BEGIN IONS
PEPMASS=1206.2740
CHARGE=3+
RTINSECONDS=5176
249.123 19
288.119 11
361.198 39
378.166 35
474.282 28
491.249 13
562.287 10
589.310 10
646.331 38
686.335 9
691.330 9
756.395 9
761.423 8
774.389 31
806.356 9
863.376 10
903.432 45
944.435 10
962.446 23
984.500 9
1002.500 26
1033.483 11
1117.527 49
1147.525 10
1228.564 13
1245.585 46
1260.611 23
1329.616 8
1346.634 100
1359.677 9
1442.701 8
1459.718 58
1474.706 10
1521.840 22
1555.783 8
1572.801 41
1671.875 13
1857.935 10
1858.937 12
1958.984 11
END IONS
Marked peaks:
y2: 361.198
y3: 474.282
y4: 589.310
y5: 646.331
y6: 774.389
y7: 903.432
y8: 1002.500
y9: 1117.527
y10: 1245.585
y11: 1346.634
y12: 1459.718
y13: 1572.801
y14: 1671.875
y16: 1857.935
y17: 1958.984
b2: 249.123
b3: 378.166
b4: 491.249
b5: 562.287
b6: 691.330
b7: 806.356
b8: 863.376
b9: 962.446
b10: 1033.483
b11: 1147.525
b12: 1260.611
b13: 1359.677
b14: 1474.706
y10-NH3: 1228.564
y11-NH3: 1329.616
y12-NH3: 1442.701
y13-NH3: 1555.783
b9-H2O: 944.435
int. TGE: 288.119
y16 M+1: 1858.937
Top candidate: TFEIAEDGVANIVDLATGEVLLTQDVEQGDIWR (near certain, 99%)
Modifications: none
Elemental formula: C159H250N40O56
Calculated monoisotopic mass: 3615.7944 Da
Precursor mass error: +1.6 ppm
Share of listed intensity explained: 93%
Bond coverage: 28 of 32
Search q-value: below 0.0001
Source protein: Isocitrate dehydrogenase [NADP] (icd2, Q0JZW1)
Precursor neutral mass: 3615.800 Da

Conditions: The sample is from Cupriavidus necator H16. The study asks how the chemolithoautotroph Cupriavidus necator H16 allocates its proteome across growth conditions. Cells were grown in chemostats limited by fructose, formate, succinate or ammonium, with the dilution (growth) rate raised stepwise from 0.05 to 0.25 per hour. Steady-state proteomes were quantified label-free and used to constrain a resource balance analysis model. Bead-beating lysis in urea/TEAB, DTT reduction, chloroacetamide alkylation, Lys-C and trypsin digestion, SPE cleanup; nanoLC C18 (50 cm) 90 min gradient on Q Exactive HF, data-dependent top-8 acquisition, label-free. The sample: strain: H16 (DSM 428); genome: GCA_000009285.2; material: whole cells; setting: chemostat steady state; medium: minimal medium, ammonium limitation (fructose carbon source); dilution rate: 0.25 per hour. Enzymatic digestion was performed using trypsin. Acquired on Q Exactive HF with HCD.